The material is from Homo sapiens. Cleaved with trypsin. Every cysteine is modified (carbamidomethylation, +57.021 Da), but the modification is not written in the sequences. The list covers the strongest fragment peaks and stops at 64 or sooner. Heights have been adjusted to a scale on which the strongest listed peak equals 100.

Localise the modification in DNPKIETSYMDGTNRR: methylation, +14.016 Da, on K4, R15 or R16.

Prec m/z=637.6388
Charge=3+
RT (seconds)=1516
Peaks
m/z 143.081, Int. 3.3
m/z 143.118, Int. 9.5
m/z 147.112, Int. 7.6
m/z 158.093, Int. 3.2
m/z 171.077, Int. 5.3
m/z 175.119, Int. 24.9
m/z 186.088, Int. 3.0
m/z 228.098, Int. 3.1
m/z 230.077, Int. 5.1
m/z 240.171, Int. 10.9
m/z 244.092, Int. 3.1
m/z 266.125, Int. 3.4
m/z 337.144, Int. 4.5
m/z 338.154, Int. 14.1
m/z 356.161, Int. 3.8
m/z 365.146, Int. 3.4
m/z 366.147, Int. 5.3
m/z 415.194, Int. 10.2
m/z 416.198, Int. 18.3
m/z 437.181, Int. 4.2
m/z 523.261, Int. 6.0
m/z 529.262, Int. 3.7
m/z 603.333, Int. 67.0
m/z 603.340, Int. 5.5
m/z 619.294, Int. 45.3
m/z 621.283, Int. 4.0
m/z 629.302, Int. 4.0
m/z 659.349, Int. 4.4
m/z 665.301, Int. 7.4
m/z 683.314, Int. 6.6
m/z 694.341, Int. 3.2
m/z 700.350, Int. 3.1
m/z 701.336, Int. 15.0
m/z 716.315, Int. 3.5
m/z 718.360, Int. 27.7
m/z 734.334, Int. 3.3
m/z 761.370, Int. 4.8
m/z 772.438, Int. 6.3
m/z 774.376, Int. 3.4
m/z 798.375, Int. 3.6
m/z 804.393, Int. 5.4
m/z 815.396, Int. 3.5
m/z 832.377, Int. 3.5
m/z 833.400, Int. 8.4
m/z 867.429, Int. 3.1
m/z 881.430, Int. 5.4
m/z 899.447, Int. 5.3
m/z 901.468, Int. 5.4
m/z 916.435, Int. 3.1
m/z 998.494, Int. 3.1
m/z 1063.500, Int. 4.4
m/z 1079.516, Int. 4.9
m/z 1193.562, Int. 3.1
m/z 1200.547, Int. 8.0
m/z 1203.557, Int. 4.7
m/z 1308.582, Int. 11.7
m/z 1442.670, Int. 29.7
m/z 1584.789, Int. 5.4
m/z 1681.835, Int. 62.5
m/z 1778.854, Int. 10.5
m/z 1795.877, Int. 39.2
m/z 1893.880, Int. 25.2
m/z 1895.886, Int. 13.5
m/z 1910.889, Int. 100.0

The site of modification is K4; the peptide is DNPK[Methyl]IETSYMDGTNRR. Supporting ion data: y(5) at 603.333, y(6) at 718.360 and y(12) at 1442.670. Fit: K4, not R15. Compatible with y(5) at 603.333, y(6) at 718.360 and y(12) at 1442.670: K4. Not compatible: R16.

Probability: 85%
Ion assignments: y(5) at 603.33, y(14) at 1681.84, y(15) at 1795.88, y(12) at 1442.67, y(6) at 718.36, y(1) at 175.12, y(7)-H2O++ at 416.20, y(6)-NH3 at 701.34, b(11) at 1308.58, internal PK[Methyl] at 240.17, y(15)-NH3 at 1778.85, y(10) at 1200.55, y(11)++ at 665.30, b(8)-H2O at 881.43, y(13) at 1584.79, b(8) at 899.45, b(2) at 230.08, y(7)-NH3 at 832.38, b(6)-NH3 at 694.34, y(1)-NH3 at 158.09, b(10) at 1193.56, y(6)-H2O at 700.35